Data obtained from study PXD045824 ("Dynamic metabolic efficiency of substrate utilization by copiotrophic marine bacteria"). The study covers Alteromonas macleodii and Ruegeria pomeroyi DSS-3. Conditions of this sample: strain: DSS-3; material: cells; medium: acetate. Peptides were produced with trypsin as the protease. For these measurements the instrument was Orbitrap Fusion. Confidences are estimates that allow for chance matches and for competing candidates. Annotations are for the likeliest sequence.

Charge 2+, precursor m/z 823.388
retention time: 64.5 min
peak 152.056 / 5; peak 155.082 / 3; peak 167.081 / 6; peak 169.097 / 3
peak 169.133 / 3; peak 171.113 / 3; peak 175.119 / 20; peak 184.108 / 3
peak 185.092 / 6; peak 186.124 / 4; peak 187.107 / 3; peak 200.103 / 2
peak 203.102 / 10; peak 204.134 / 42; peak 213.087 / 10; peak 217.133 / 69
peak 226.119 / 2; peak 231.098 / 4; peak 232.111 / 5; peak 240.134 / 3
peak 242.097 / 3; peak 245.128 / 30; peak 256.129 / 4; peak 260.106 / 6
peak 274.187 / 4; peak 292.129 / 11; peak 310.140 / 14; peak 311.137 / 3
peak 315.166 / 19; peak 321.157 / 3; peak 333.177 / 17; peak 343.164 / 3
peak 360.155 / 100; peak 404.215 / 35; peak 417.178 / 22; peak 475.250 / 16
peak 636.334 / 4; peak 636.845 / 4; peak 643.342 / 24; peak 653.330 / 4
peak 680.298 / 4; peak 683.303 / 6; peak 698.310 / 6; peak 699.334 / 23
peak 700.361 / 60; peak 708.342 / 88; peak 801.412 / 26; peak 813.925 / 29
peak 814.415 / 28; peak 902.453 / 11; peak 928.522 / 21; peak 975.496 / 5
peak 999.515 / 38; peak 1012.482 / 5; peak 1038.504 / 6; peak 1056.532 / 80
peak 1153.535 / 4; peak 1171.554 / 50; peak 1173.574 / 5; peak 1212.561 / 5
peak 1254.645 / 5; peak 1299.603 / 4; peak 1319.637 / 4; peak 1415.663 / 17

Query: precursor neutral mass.
From (m/z − 1.00728) × 2 we get 1644.761 Da.

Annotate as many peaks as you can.
204.134 is y2, 333.177 is y3, 404.215 is y4, 475.250 is y5, 643.342 is y7, 700.361 is y8, 801.412 is y9, 902.453 is y10, 999.515 is y11, 1056.532 is y12, 1171.554 is y13, 1415.663 is y15, 708.342 is y15++, 231.098 is b2, 186.124 is y2-H2O, 187.107 is y2-NH3, 315.166 is y3-H2O, 699.334 is y15-H2O++, 213.087 is b2-H2O, 310.140 is b3-H2O, 203.102 is a2, 155.082 is internal GP, 169.097 is internal PA, 217.133 is internal PF-CO, 226.119 is internal GPA, 240.134 is internal PAA, 245.128 is internal PF, 256.129 is internal GPT, 343.164 is internal AAAE, 360.155 is internal PFD, 417.178 is internal PFDG

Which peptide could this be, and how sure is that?
ETPFDGPTTGPAAAEGK
How sure: 0.99

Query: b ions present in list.
b2.

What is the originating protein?
Ribose ABC transporter, periplasmic ribose-binding protein (SPOA0256, Q5LKX3, Ruegeria pomeroyi), residues 25 to 41.

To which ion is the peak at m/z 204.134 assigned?
What appears at m/z 204.134 is y2, namely the last 2 residues (GK), charge 1+.

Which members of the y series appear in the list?
y2, y3, y4, y5, y7, y8, y9, y10, y11, y12, y13 and y15.